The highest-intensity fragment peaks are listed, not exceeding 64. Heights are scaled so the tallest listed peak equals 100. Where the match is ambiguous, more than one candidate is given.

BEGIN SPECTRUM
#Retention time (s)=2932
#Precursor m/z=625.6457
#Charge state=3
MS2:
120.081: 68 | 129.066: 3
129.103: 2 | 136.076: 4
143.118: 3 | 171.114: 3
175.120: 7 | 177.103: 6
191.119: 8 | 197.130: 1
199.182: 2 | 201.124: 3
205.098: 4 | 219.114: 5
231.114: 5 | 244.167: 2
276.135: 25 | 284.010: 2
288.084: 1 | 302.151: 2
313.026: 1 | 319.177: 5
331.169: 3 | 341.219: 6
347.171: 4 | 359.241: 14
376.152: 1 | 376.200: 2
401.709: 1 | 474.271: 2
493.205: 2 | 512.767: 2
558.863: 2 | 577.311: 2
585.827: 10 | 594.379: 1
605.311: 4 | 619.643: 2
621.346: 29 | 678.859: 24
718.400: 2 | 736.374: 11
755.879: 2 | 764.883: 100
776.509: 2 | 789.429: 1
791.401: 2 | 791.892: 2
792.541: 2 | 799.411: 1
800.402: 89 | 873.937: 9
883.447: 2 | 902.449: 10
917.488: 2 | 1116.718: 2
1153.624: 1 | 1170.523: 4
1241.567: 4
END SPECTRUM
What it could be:
#1 AGFAGDDAPQAVFPSIVGR [probable]
Mods: none; Chemical formula: C84H127N23O26; Theoretical neutral mass: 1873.9323 Da; Matched intensity: 78%; Bond coverage: 9 of 18; Protein match: Putative beta-actin-like protein 3 (POTEKP, Q9BYX7); Residues: 19-37; Taxon: Homo sapiens; Order taken from the database: P9-G18
Ion assignments: 175.120 = y1 | 585.827 = y11^2+ | 621.346 = y12^2+ | 678.859 = y13^2+ | 736.374 = y14^2+ | 764.883 = y15^2+ | 800.402 = y16^2+ | 873.937 = y17^2+ | 902.449 = y18^2+ | 129.066 = b2 | 276.135 = b3 | 347.171 = b4 | 1153.624 = y11-17 | 577.311 = y11-17^2+ | 755.879 = y15-18^2+ | 791.401 = y16-18^2+ | 791.892 = y16-17^2+ | 619.643 = parent-18^3+ | 205.098 = GF internal | 120.081 = immonium F

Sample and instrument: Sample species: Homo sapiens. Proteins were digested with trypsin. Fragment ions were generated by HCD.